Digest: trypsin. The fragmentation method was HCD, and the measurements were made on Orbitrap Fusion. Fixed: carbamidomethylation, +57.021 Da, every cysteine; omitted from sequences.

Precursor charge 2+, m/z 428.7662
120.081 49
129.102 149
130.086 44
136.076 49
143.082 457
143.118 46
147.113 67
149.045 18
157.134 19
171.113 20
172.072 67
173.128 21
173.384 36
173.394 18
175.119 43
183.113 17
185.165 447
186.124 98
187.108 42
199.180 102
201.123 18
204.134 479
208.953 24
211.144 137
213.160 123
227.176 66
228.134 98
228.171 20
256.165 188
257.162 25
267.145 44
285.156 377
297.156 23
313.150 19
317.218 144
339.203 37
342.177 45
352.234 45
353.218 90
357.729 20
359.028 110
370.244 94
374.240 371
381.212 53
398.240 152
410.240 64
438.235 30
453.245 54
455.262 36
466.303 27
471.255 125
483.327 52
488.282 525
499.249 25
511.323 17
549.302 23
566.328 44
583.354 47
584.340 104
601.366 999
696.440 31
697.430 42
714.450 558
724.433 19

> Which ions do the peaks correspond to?
y1 +K at 147.11, y2 +G at 204.13, y3 +L at 317.22, y4 +G at 374.24, y5 +N at 488.28, y6 +L at 601.37, y7 +I at 714.45, y7++ at 357.73, b1 +[Carbamyl]-V at 143.08, b2 +I at 256.17, y1-H2O at 129.10, y1-NH3 at 130.09, y2-H2O at 186.12, y2-NH3 at 187.11, y5-NH3 at 471.26, y6-NH3 at 584.34, y7-NH3 at 697.43, a2 at 228.17, internal-GL-CO at 143.12, internal-GL at 171.11, internal-NG at 172.07, internal-IL-CO at 199.18, internal-IL at 227.18, internal-LN at 228.13, internal-LNG at 285.16, internal-NGLG at 342.18, internal-ILNG at 398.24

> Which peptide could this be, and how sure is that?
[Carbamyl]-VILNGLGK (prob. 90%)

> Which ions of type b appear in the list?
b1 and b2.